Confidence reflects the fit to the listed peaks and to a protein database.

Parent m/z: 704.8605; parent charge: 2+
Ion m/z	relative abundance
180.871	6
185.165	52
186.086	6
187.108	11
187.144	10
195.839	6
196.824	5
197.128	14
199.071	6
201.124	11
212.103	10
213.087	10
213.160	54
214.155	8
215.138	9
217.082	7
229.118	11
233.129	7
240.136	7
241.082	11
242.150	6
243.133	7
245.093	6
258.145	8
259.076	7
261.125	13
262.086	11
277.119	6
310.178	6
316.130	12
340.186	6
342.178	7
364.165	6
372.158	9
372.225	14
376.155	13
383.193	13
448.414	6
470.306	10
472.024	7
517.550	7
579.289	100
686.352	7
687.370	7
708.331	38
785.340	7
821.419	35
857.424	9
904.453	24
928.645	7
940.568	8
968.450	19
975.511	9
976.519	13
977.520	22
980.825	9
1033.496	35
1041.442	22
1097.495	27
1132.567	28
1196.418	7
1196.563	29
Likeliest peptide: VLVEM[+15.9949]LEPYSGR, confident
Monoisotopic mass: 1407.7068 Da | Error: -0.3 ppm | Bonds covered: 6 of 11 | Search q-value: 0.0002 | Protein match: site-specific DNA-methyltransferase (adenine-specific) (hsdM-1, Q8KEL3) | Location: 200-211 | Stretches of unproven order: V1-L2, P8-R12
Peaks accounted for:
* 579.289 = y5
* 213.160 = b2
* 185.165 = a2
* 708.331 = y6
* 1033.496 = y9-CH4SO
* 821.419 = y7
* 1196.563 = y10
* 1132.567 = y10-CH4SO
* 1097.495 = y9
* 904.453 = y8-CH4SO
* 968.450 = y8
* 376.155 = internal VEM[+15.9949]
* 340.186 = internal LEP

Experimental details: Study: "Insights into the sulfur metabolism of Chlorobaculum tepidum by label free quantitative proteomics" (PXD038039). Sample: Chlorobaculum tepidum TLS. Experimental condition: material: extracellular sulfur globules; time: 40 hours post incubation. The protease used was trypsin. For these spectra the fragmentation method was HCD.